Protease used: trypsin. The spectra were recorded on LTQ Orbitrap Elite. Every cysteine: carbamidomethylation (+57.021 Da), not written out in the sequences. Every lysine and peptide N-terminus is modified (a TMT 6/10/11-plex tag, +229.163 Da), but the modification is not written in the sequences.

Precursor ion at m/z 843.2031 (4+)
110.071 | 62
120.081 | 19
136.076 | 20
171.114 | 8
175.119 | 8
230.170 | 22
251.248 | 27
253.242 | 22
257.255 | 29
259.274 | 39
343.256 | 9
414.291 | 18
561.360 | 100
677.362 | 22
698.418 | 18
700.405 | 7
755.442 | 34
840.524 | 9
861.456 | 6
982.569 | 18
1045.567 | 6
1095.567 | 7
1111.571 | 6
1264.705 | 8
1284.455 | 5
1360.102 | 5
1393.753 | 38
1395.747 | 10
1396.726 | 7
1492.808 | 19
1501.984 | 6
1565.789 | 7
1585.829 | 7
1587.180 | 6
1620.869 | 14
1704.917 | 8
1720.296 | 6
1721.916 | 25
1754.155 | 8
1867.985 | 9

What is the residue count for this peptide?
Its length is 25 residues.

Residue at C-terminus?
Arginine (R).

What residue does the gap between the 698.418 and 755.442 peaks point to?
The residue matching the gap of 57.024 is glycine (G), residue mass 57.021.

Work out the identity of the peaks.
110.07 = imm(H), 120.08 = imm(F), 136.08 = imm(Y), 171.11 = internal GI, 175.12 = y1, 230.17 = intact tag, 343.26 = b1, 414.29 = b2, 561.36 = b3, 677.36 = y5, 698.42 = b4, 755.44 = b5, 982.57 = b7, 1095.57 = y16 2+, 1264.71 = y8, 1393.75 = y9, 1395.75 = b21 2+, 1492.81 = y10, 1620.87 = y11, 1721.92 = y12

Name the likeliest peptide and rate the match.
* LAFHGINPTASYFTQVEETKPYIER (99%)

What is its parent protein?
Glutathione S-transferase (MGAL_10B047883, A0A8B6CJJ3), residues 126 to 150.

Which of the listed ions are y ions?
y1, y5, y8, y9, y10, y11, y12 and y16.

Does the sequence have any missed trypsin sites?
No missed sites.